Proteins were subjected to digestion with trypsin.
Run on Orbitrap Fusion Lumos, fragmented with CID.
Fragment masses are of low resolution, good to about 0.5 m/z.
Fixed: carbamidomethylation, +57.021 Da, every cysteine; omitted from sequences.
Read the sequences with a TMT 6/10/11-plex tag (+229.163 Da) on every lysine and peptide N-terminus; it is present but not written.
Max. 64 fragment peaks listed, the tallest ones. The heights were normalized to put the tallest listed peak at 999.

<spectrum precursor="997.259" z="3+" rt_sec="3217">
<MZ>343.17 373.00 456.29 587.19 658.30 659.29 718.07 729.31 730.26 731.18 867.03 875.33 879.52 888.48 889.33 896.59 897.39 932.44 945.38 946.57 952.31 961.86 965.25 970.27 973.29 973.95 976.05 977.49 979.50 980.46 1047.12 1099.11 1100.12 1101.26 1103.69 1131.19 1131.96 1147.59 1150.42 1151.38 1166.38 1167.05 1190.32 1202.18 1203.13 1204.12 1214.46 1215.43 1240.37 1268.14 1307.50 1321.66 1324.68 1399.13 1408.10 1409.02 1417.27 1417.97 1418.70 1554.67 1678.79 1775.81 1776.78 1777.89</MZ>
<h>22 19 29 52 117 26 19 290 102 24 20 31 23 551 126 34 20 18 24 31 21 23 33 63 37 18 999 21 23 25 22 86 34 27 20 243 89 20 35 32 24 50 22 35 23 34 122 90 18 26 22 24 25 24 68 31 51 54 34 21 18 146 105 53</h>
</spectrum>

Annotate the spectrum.
y7 = 1321.66; y10 +PFI = 1678.79; y11 +P = 1775.81; y11²⁺ = 888.48; y13²⁺ +AI = 980.46; y16²⁺ +PGM(+15.99) = 1131.19; y17²⁺ +A = 1166.38; y18²⁺ +A = 1202.18; b1 +I = 343.17; b2 +L = 456.29; b3 +M = 587.19; b4 +A = 658.30; b5 +A = 729.31; b10 = 1214.46; b20²⁺ = 1307.50; y11-H2O²⁺ = 879.52; b4 M+1 = 659.29; b5 M+1 = 730.26; b10 M+1 = 1215.43; y11 M+1 = 1776.78

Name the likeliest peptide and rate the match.
ILMAAPGM(+15.99)AIPPFIMNTLEKK (90%)

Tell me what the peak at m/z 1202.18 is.
m/z 1202.18 is labelled y18²⁺, which refers to the last 18 residues (AAPGMAIPPFIMNTLEKK), charge 2+.

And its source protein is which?
Sideroflexin-1 (SFXN1, Q9H9B4), residues 234 to 254.